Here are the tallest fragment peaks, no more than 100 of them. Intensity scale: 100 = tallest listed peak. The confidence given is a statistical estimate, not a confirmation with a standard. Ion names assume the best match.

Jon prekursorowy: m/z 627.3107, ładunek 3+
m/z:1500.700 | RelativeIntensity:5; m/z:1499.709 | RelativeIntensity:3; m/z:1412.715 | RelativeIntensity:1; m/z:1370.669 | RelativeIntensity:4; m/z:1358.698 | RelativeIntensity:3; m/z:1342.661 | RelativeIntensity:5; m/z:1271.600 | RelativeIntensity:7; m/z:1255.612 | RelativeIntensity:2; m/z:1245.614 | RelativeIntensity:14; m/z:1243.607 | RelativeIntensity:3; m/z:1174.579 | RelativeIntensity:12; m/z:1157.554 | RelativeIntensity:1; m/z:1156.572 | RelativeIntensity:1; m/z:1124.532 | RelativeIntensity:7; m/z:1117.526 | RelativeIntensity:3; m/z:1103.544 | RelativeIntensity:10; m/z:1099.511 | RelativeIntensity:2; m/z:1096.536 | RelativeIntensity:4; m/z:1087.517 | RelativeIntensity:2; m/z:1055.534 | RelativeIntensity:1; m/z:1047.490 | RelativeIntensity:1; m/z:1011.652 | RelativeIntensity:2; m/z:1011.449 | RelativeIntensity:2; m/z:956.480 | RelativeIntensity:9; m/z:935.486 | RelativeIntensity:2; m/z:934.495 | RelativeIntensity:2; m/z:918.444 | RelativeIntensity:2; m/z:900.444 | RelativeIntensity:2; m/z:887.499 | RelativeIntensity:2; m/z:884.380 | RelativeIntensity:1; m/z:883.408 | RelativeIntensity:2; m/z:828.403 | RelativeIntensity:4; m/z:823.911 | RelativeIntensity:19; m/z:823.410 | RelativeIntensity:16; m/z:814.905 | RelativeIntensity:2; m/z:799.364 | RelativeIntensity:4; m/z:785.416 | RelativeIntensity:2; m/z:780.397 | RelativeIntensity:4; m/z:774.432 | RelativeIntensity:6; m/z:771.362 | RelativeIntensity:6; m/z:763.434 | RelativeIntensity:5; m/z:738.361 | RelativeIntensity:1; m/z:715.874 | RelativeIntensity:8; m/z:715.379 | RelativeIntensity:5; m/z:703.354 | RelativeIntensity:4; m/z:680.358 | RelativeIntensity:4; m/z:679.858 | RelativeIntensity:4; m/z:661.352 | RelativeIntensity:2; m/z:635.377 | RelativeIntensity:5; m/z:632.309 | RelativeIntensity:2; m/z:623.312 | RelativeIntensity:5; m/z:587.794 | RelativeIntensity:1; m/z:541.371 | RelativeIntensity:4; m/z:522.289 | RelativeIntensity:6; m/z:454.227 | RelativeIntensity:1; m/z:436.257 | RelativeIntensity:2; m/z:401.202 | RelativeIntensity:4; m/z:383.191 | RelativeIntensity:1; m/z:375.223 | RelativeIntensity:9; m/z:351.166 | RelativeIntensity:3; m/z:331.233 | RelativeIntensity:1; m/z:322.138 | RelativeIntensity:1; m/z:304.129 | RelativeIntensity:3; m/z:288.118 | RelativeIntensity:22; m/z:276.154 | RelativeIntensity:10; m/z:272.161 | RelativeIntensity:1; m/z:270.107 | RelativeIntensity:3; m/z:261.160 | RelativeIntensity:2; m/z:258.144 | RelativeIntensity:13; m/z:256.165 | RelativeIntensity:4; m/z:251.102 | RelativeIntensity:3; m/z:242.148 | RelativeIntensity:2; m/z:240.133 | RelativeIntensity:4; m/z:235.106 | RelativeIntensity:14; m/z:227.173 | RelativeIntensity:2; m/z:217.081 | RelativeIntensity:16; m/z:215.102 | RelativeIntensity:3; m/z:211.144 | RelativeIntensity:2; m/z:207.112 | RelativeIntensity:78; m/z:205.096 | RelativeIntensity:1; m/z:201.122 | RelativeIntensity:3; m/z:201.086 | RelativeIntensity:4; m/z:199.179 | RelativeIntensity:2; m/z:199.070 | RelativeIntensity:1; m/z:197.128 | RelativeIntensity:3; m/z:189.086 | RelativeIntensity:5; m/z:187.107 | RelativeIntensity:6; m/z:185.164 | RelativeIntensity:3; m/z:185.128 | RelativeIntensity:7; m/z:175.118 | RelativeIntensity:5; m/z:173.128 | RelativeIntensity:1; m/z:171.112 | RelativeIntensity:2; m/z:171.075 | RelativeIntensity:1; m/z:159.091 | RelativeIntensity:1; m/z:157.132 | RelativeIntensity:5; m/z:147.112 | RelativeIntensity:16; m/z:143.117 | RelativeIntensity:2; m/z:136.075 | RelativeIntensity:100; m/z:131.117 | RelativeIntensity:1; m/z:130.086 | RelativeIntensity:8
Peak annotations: no assignments
Hits: none found
Observed mass: 1878.910 Da

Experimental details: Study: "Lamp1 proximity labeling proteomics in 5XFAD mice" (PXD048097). The specimen is from Mus musculus. Recorded for this sample: treatment: proximity labeling with Lamp1 bait. Digested with trypsin. Spectra were recorded on Q Exactive using HCD fragmentation.